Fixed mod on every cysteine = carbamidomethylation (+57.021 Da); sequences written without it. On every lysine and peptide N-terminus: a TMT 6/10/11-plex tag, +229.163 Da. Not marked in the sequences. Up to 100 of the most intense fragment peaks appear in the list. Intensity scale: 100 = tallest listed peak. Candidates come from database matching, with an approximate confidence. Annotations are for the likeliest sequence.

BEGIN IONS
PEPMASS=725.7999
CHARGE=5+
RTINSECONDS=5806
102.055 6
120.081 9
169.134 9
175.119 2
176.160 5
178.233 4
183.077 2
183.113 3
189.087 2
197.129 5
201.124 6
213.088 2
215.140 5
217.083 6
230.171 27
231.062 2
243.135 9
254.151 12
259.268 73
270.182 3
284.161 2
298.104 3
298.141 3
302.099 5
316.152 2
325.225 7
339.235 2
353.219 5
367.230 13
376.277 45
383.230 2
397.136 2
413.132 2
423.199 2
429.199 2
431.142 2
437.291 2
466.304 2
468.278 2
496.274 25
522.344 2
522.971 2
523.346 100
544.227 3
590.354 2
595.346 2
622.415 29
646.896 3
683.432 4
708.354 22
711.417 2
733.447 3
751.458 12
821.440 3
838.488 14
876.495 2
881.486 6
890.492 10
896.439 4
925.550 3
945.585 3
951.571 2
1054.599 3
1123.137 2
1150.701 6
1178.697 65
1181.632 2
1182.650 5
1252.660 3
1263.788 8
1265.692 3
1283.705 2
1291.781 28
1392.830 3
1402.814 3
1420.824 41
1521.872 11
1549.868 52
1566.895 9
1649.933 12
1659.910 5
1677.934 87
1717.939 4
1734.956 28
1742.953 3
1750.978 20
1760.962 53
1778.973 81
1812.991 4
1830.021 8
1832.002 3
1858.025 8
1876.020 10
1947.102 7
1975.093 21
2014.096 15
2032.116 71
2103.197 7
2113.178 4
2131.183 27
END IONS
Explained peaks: y(1)+ (376.277), y(2)+ (523.346), y(3)+ (622.415), y(4)+ (751.458), y(5)+ (838.488), y(6)+ (951.571), y(8)+ (1181.632), y(9)+ (1252.660), b(1)+ (367.230), b(2)+ (496.274), b(4)+ (708.354), b(5)+ (821.440), b(6)+ (1178.697), b(7)+ (1291.781), b(8)+ (1420.824), b(9)+ (1549.868), b(10)+ (1677.934), b(11)+ (1778.973), b(12)+ (1876.020), b(13)+ (1975.093), b(14)+ (2032.116), b(15)+ (2131.183), y(4)-H2O+ (733.447), b(8)-H2O+ (1402.814), b(10)-H2O+ (1659.910), b(11)-H2O+ (1760.962), b(12)-H2O+ (1858.025), b(14)-H2O+ (2014.096), b(15)-H2O+ (2113.178), a(1)+ (339.235), a(2)+ (468.278), a(6)+ (1150.701), a(7)+ (1263.788), a(8)+ (1392.830), a(9)+ (1521.872), a(10)+ (1649.933), a(11)+ (1750.978), a(13)+ (1947.102), a(15)+ (2103.197), precursor++ (1812.991), int PV-CO (169.134), int LS-H2O (183.113), int SE-CO (189.087), int PV (197.129), int LS (201.124), int PD (213.088), int IE-CO (215.140), int SE (217.083), int DD (231.062), int IE (243.135), int PVG (254.151), int GVL (270.182), int DLS-H2O (298.141), int ADD (302.099), int DLS (316.152), int PVGV (353.219), int LEAD (429.199), int EADD (431.142), int PVGVL (466.304), int PVGVLE (595.346), int PDLK (683.432), imm. E (102.055), imm. F (120.081), cleaved tag (230.171)
Candidate sequences:
1. HEPDLKIEEQTPVGVLEADDLSEVFK (confident, 99%)
Mods: only the fixed ones; Chemical formula: C154[13C]12H265N34[15N]3O52; Theoretical neutral mass: 3623.9543 Da; Explained intensity: 83%; Bonds covered: 22 of 25; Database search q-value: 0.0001; Protein: Spore coat protein B (cotB, P07789); Protein's organism: Bacillus subtilis; Observed mass: 3623.963 Da; Order not shown by the fragments: P3-D4, L16-E17

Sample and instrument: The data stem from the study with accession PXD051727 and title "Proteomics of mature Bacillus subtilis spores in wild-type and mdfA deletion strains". The sample analysed here came from Bacillus subtilis PY79. The protease used was trypsin. The experiment used Orbitrap Fusion as its mass spectrometer.